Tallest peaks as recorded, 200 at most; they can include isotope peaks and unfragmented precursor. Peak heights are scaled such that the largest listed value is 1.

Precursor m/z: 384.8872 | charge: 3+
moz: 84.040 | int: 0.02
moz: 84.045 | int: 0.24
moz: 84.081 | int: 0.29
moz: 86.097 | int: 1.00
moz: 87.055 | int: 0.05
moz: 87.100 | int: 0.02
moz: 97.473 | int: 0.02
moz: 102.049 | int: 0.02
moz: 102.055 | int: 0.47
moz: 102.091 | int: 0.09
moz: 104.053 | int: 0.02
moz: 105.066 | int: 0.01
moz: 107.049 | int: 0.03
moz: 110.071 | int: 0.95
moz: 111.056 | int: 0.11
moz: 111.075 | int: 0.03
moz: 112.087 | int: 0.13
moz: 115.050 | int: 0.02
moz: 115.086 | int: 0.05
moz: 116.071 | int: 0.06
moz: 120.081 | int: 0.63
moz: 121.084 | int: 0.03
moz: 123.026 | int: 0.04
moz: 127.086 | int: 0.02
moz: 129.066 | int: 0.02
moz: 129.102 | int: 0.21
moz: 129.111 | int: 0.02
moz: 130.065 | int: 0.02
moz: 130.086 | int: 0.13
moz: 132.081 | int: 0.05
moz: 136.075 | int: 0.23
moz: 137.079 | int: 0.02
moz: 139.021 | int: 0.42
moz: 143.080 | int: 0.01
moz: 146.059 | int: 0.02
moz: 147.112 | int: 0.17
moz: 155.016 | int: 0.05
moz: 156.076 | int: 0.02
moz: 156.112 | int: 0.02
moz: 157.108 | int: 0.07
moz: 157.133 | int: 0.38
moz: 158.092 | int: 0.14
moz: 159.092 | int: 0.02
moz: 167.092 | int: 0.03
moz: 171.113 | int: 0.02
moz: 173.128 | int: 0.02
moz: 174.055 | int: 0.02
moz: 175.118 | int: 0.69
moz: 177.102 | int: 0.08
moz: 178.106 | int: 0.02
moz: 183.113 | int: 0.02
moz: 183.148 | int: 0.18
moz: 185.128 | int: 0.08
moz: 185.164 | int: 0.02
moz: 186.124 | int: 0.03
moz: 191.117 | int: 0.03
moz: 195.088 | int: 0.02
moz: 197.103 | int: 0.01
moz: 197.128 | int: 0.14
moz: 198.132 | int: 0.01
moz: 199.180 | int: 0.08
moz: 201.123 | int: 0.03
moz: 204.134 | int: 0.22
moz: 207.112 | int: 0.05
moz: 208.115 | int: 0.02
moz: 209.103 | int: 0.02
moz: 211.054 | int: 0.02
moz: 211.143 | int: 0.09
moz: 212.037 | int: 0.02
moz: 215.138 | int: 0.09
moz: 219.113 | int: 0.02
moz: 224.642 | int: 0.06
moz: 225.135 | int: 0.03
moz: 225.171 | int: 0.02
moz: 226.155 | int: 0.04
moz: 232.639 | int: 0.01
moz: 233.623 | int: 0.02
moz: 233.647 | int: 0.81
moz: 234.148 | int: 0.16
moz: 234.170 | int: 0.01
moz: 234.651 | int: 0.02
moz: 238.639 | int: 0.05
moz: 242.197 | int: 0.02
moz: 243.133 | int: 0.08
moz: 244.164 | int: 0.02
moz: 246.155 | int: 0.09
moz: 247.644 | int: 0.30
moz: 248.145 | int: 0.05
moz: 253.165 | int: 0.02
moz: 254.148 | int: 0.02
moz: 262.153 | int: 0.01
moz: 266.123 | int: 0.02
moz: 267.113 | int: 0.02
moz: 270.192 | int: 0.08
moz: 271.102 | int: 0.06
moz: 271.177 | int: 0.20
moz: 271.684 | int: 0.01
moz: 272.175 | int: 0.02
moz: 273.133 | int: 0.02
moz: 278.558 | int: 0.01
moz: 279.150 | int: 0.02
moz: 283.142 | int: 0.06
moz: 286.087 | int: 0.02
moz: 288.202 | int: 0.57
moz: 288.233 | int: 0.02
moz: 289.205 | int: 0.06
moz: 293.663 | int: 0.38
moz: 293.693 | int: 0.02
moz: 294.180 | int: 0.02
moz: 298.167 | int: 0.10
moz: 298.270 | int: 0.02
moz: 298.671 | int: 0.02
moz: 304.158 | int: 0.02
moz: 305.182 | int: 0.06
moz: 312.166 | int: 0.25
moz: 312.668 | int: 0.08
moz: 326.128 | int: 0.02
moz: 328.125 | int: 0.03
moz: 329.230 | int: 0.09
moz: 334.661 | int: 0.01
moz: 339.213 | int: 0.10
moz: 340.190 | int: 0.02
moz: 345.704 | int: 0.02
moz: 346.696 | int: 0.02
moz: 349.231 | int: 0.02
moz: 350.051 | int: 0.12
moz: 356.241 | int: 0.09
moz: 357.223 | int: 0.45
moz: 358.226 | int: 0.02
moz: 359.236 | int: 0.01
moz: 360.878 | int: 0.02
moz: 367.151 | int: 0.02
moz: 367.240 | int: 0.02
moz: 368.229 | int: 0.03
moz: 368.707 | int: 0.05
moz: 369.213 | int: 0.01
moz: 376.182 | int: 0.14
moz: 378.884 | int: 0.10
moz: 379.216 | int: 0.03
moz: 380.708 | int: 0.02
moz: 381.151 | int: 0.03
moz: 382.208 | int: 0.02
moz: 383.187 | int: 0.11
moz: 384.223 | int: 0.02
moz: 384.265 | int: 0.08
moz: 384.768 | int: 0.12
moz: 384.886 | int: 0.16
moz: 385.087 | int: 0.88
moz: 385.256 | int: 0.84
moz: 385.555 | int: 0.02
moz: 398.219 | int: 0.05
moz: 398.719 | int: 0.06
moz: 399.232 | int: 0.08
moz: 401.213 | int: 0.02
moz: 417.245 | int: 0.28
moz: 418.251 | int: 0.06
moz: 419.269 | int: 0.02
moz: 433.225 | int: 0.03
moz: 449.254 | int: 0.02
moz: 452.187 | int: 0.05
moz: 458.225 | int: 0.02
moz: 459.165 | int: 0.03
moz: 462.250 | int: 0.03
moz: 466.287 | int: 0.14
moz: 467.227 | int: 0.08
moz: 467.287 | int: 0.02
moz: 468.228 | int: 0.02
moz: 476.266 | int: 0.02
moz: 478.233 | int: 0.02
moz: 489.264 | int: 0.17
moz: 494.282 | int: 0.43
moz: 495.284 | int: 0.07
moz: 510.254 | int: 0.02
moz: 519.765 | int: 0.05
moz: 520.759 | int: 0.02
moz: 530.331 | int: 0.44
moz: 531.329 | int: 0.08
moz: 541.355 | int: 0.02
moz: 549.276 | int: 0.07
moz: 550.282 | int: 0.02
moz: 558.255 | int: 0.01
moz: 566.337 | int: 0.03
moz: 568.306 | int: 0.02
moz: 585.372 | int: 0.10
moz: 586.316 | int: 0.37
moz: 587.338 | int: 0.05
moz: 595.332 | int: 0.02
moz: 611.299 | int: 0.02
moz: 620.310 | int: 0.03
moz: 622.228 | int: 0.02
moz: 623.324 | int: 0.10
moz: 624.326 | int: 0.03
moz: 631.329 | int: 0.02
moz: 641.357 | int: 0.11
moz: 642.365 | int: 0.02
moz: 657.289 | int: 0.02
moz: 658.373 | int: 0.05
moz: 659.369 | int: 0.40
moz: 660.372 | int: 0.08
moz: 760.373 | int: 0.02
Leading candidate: RLSHELELR [firm]
Formula: C49H85N17O15
Precursor mass error: -1.2 ppm
Explained intensity: 46%
From protein: Spectrin beta chain (Sptbn2, Q68FG2)
Location: 1572-1580
Protein's organism: Mus musculus
Precursor neutral mass: 1151.640 Da
Order not shown by the fragments: R1-L2
Fragment assignments:
84.045  immonium E-H2O
86.097  immonium L/I
87.100  immonium L/I M+1
102.055  immonium E
110.071  immonium H
111.075  immonium H M+1
112.087  immonium R-NH3
127.086  b2-NH3 2+
129.111  a1
157.108  y1-H2O
158.092  y1-NH3
173.128  int(LS-CO)
175.118  y1
183.113  int(LS-H2O)
201.123  int(LS)
215.138  int(EL-CO)
238.639  b4-H2O 2+
242.197  a2
243.133  int(EL)
247.644  b4 2+
248.145  b4 2+ M+1
253.165  b2-NH3
270.192  b2
271.177  y2-NH3
288.202  y2
289.205  y2 M+1
312.166  b5 2+
312.668  b5 2+ M+1
329.230  a3
339.213  b3-H2O
357.223  b3
358.226  b3 M+1
368.707  b6 2+
378.884  precursor-H2O 3+
379.216  precursor-H2O 3+ M+1
384.886  precursor 3+
398.719  y6 2+
399.232  y3-H2O
417.245  y3
418.251  y3 M+1
433.225  b7 2+
466.287  a4
467.227  int(LSHE)
467.287  a4 M+1
468.228  int(LSHE) M+1
476.266  b4-H2O
494.282  b4
495.284  b4 M+1
530.331  y4
531.329  y4 M+1
595.332  a5
623.324  b5
624.326  b5 M+1
641.357  y5-H2O
642.365  y5-H2O M+1
659.369  y5
660.372  y5 M+1

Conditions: Organism of origin: Mus musculus. Sample details: genotype: wild type. Protease for the digest: trypsin. Precursors were fragmented using HCD; instrument: Q Exactive Plus.